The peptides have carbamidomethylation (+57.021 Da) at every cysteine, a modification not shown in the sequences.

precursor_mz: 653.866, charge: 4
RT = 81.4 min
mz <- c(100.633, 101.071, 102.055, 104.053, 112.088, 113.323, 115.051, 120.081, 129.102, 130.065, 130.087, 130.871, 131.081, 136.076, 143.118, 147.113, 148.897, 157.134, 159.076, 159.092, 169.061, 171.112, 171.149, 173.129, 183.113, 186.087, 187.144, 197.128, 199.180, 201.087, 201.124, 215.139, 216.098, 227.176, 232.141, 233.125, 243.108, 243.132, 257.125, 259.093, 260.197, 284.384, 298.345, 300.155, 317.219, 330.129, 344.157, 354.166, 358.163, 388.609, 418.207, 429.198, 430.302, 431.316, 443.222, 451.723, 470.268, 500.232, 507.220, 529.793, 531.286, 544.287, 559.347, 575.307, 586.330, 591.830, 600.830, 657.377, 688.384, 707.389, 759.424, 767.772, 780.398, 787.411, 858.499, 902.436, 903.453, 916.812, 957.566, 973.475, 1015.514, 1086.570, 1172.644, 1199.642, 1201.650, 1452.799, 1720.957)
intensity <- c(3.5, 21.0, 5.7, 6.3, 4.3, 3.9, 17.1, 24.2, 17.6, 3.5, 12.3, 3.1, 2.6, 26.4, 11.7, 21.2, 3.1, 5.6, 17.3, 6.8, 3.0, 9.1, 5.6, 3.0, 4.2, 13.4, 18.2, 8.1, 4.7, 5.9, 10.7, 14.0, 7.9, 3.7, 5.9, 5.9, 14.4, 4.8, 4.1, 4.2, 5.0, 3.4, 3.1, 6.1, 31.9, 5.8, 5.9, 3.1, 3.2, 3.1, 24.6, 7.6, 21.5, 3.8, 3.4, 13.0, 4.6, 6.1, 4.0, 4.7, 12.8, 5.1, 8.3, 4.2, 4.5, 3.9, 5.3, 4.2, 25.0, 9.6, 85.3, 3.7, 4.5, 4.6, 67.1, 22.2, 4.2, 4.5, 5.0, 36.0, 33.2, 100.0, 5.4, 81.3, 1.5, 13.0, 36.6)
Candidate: RKEMLEDIAILTGGQVVAEELGIK
Reliability: confident, 99%
Modifications: none; Molecular formula: C114H198N30O37S; Calculated monoisotopic mass: 2611.4255 Da; Explained intensity: 72%; Cleavages seen: 15 of 23; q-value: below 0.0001; Measured neutral mass: 2611.435 Da; Order not fixed by the main ion series: R1-E6, L11-T12, G13-Q15
Peak assignments:
1086.57	b9
759.42	y7
1199.64	b10
858.50	y8
1015.51	b8
317.22	y3
688.38	y6
902.44	b7
430.30	y4
147.11	y1
101.07	imm Q
187.14	internal LT-28
129.10	y1-18
159.08	internal TG
115.05	internal GG
243.11	internal GGQ
215.14	internal LT
186.09	internal GQ
451.72	b7^2
1452.80	b13-18
130.09	y1-17
143.12	internal VA-28
707.39	b12^2
171.11	internal VA
559.35	y5
197.13	internal LT-18
216.10	internal TGG
429.20	internal EDIA
104.05	imm M
300.16	internal DIA
201.09	internal AE
344.16	internal TGGQ
330.13	internal AEE
102.06	imm E
957.57	y9
260.20	y2
243.13	internal LE
199.18	internal IL-28
787.41	b6
112.09	imm R-17
259.09	internal EE
591.83	y12-17^2
227.18	internal IL
358.16	internal LED
131.08	internal TG-28

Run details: The sample: material: cell pellet. Cleavage enzyme: trypsin. Acquired on Q Exactive.